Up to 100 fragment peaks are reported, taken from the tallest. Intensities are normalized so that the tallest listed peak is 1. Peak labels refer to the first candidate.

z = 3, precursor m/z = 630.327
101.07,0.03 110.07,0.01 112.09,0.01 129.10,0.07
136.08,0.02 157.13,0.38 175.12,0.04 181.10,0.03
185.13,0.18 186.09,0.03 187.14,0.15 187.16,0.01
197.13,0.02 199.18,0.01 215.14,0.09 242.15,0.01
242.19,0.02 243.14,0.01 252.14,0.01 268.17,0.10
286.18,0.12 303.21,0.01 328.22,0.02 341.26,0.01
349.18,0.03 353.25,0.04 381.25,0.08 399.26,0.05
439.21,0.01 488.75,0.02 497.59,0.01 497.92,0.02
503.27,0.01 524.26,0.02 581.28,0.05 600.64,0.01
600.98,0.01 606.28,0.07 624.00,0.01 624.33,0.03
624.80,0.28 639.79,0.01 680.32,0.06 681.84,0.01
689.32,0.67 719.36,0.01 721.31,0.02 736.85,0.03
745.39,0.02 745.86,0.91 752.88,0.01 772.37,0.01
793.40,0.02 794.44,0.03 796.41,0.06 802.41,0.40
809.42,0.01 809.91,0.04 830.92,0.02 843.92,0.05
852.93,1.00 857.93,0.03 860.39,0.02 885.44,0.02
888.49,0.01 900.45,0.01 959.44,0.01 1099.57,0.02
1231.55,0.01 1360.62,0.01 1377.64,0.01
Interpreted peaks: Q immonium (101.07), R-NH3 immonium (112.09), a2 (157.13), y1 (175.12), b2 (185.13), internal NA (186.09), internal IT-CO (187.14), internal IT-H2O (197.13), internal IT (215.14), internal IE (243.14), b3-H2O (268.17), b3 (286.18), internal ITL (328.22), y3 (349.18), b4-H2O (381.25), b4 (399.26), y7²⁺ (439.21), y8²⁺ (488.75), y9²⁺ (524.26), y10²⁺ (581.28), y5 (606.28), parent-H2O³⁺ (624.33), y11²⁺ (624.80), y12-H2O²⁺ (680.32), y12²⁺ (689.32), y6 (721.31), y13-H2O²⁺ (736.85), y13²⁺ (745.86), y14-H2O²⁺ (793.40), y14²⁺ (802.41), y15-H2O²⁺ (843.92), y15²⁺ (852.93), b16²⁺ (857.93), y7-NH3 (860.39), y12-NH3 (1360.62), y12 (1377.64)
Peptide: AITLIESNAVRDQESSR (confident)
Modifications: none
Molecular formula: C77H133N25O30
From protein: LAO/AO transport system ATPase (Amuc_2020, B2UP59)
Protein positions: 32-48
Precursor neutral mass: 1887.959 Da

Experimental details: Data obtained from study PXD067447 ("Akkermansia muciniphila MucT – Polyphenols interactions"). Species: Akkermansia muciniphila ATCC BAA-835. Experimental condition: strain: MucT (ATCC BAA-835); material: cells; medium: basal medium; treatment: vehicle control; time: 12 h. The digesting enzyme was trypsin. Setup: Orbitrap Exploris 480, HCD.